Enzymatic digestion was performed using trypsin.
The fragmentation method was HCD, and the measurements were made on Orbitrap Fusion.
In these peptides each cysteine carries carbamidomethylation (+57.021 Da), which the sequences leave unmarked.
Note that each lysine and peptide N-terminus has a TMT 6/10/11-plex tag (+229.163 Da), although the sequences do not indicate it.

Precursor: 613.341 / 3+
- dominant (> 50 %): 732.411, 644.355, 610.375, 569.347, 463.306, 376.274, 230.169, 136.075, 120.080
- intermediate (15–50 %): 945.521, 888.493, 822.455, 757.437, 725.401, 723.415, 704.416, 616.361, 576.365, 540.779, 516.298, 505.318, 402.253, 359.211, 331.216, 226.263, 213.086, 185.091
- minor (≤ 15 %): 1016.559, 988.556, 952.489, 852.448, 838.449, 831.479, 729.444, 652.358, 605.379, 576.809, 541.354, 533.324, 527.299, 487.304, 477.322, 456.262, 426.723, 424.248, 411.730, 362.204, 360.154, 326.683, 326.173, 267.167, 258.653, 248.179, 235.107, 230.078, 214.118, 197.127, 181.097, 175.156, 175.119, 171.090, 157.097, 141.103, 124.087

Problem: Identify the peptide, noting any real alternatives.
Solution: EPLYVGGAPDFSK, probability 99%

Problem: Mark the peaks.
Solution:
ion	m/z
imm. F	120.080
imm. Y	136.075
internal-VG	157.097
internal-PD-CO	185.091
internal-PD	213.086
internal-VGG	214.118
tag ion	230.169
internal-FS	235.107
a1	331.216
b1	359.211
internal-PDF	360.154
y1	376.274
y5(2+)	411.730
b2	456.262
y2	463.306
a3	541.354
b3	569.347
y3	610.375
a4	704.416
y4	725.401
b4	732.411
y5	822.455
b5	831.479
b6	888.493
b7	945.521
b8	1016.559

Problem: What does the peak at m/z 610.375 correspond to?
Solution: The signal at m/z 610.375 corresponds to y3, namely the last 3 residues (FSK), charge 1+.

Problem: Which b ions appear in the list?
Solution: b1, b2, b3, b4, b5, b6, b7 and b8.

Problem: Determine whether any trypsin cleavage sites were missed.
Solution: None present.

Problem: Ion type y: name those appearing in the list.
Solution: y1, y2, y3, y4 and y5.